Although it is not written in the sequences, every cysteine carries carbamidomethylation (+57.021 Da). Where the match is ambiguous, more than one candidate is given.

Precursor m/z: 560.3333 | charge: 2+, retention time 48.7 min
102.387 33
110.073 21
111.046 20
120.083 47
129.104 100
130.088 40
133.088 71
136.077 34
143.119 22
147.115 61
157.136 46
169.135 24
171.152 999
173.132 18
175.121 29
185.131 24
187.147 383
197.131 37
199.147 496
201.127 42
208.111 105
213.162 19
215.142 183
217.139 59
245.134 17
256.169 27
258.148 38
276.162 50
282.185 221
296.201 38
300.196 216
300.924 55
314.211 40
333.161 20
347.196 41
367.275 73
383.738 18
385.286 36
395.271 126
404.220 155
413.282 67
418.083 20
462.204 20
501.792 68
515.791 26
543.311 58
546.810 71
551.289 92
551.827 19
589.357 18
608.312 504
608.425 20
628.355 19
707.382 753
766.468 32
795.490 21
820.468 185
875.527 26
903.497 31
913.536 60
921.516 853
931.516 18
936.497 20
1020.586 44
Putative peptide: VVTIVGFGAEK (confidence 99%)
Monoisotopic mass: 1118.6336 Da
Precursor error: +16.5 ppm
Matched intensity: 84%
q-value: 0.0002
Species: Carnobacterium divergens
Annotation: 120.083 -> F immonium, 129.104 -> y(1)-18, 130.088 -> y(1)-17, 147.115 -> y(1), 171.152 -> a(2), 173.132 -> int VT-28, 187.147 -> int TI-28, 197.131 -> int TI-18, 199.147 -> b(2), 201.127 -> int VT, 213.162 -> int IV, 215.142 -> int TI, 258.148 -> y(2)-18, 276.162 -> y(2), 282.185 -> b(3)-18, 296.201 -> int VTI-18, 300.196 -> b(3), 314.211 -> int VTI, 333.161 -> int GFGA, 347.196 -> y(3), 385.286 -> a(4), 395.271 -> b(4)-18, 404.220 -> y(4), 413.282 -> b(4), 501.792 -> y(10)-18(2+), 551.289 -> y(5), 608.312 -> y(6), 707.382 -> y(7), 820.468 -> y(8), 921.516 -> y(9), 1020.586 -> y(10)

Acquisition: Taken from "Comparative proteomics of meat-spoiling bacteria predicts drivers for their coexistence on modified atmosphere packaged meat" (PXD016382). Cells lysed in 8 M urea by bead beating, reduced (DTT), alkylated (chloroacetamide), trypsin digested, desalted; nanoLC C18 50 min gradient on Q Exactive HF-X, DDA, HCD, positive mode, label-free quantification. The sample: material: bacterial cells; medium: meat simulation medium; time: exponential growth phase. Proteins were proteolysed with trypsin. The mass spectrometer used was Q Exactive HF-X, with HCD as the fragmentation method.